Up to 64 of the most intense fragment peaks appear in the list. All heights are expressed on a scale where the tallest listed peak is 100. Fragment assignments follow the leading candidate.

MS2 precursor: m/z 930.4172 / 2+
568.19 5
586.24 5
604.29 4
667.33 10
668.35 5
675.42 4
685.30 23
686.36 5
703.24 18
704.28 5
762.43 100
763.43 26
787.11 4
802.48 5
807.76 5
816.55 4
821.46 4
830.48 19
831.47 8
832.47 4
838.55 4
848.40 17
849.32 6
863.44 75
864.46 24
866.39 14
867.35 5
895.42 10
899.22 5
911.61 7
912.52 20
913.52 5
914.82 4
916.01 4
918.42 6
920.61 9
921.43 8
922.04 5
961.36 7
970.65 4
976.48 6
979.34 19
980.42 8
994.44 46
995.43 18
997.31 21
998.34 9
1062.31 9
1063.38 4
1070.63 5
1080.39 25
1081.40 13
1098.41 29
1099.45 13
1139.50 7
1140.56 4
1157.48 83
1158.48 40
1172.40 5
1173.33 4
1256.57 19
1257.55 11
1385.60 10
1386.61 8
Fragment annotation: y6 762.43 | y7 863.44 | y8 994.44 | y9 1157.48 | y10 1256.57 | y11 1385.60 | b6 604.29 | b7 703.24 | b8 866.39 | b9 997.31 | b10 1098.41 | y8-H2O 976.48 | y9-H2O 1139.50 | b6-H2O 586.24 | b7-H2O 685.30 | b8-H2O 848.40 | b9-H2O 979.34 | b10-H2O 1080.39 | a7 675.42 | b7-H2O iso1 686.36 | b7 iso1 704.28 | y6 iso1 763.43 | b8-H2O iso1 849.32 | y7 iso1 864.46 | b8 iso1 867.35 | b9-H2O iso1 980.42 | y8 iso1 995.43 | b9 iso1 998.34 | b10-H2O iso1 1081.40 | b10 iso1 1099.45 | y9 iso1 1158.48 | y10 iso1 1257.55 | y11 iso1 1386.61
What it could be:
1. GSGSWEVYMTPEDFVR (confidence 90%)
Mods: none
Elemental formula: C83H118N20O27S
Calculated mass: 1858.8196 Da
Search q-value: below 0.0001
Neutral mass: 1858.820 Da
Stretches of unproven order: G1-W5, P11-R16

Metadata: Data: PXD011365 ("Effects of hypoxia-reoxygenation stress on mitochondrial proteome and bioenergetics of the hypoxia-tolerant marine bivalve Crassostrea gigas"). Organism: Magallana gigas. The study asks how hypoxia-reoxygenation stress changes mitochondrial function and the mitochondrial proteome and phosphoproteome of the hypoxia-tolerant Pacific oyster. Gill mitochondria from oysters exposed to normoxia (control), 24 h hypoxia, or hypoxia followed by 1 h reoxygenation were analysed. Total mitochondrial proteome (n=3 per condition) and phosphoprotein-enriched fractions (n=5 per condition) were measured. Experimental condition: material: gill mitochondria; extract: phosphoprotein-enriched mitochondrial proteins. The proteins had been digested by trypsin. Fragments were measured at unit resolution, so match them within 0.5 m/z.